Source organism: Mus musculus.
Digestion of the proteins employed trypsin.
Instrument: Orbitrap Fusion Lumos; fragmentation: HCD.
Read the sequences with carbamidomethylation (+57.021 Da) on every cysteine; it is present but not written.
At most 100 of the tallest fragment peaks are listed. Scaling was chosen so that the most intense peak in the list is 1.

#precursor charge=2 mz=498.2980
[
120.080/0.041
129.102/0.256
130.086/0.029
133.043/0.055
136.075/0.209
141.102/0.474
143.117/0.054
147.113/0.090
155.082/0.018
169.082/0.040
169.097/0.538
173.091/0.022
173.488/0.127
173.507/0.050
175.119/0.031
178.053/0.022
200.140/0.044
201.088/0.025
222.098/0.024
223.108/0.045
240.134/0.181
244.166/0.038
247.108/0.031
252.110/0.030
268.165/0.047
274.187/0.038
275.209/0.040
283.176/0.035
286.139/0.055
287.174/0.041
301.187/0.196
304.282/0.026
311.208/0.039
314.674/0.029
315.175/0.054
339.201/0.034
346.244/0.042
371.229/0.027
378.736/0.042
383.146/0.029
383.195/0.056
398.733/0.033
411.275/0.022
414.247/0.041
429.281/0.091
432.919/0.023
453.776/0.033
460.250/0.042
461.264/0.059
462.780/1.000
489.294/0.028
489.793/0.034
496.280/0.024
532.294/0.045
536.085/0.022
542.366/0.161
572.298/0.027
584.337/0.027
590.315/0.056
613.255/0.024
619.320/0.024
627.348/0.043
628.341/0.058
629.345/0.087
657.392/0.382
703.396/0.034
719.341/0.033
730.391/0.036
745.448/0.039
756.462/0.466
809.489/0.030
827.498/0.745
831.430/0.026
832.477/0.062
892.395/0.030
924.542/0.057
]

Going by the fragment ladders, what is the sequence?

A neutral mass of 994.581 Da follows from the precursor at m/z 498.2980 with charge 2+.

Beginning at water plus a proton (19.018), read the y ions from the C-terminus:
y1 147.113: +128.095 = K
y2 244.166: +97.053 = P
y3 301.187: +57.021 = G
y4 429.281: +128.094 = K
y5 542.366: +113.085 = L/I
y6 657.392: +115.026 = D
y7 756.462: +99.070 = V
y8 827.498: +71.036 = A
y9 924.542: +97.044 = P
How far from the last y ion to MH+? 71.05 = A

Beginning at a proton (1.007), read the b ions from the N-terminus:
b2 169.097: +168.090 = tentatively A + P, order unknown
b3 240.134: +71.037 = A
b4 339.201: +99.067 = V

The spectrum matches APAVDIKGPK, whose calculated mass is 994.581 Da. Telling L from I takes more than these masses.

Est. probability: 0.99
Assignments:
462.780	y9^2+
827.498	y8
169.097	b2
141.102	a2
756.462	y7
657.392	y6
129.102	y1-H2O
301.187	y3
240.134	b3
542.366	y5
429.281	y4
147.113	y1
924.542	y9
383.195	int(PAVD)
286.139	int(AVD)
268.165	int(PAV)
378.736	y7^2+
414.247	y8^2+
311.208	a4
244.166	y2
283.176	y3-H2O
339.201	b4
489.793	parent-H2O^2+ isotope
453.776	y9-H2O^2+
809.489	y8-H2O
130.086	y1-NH3
489.294	parent-H2O^2+
155.082	int(GP)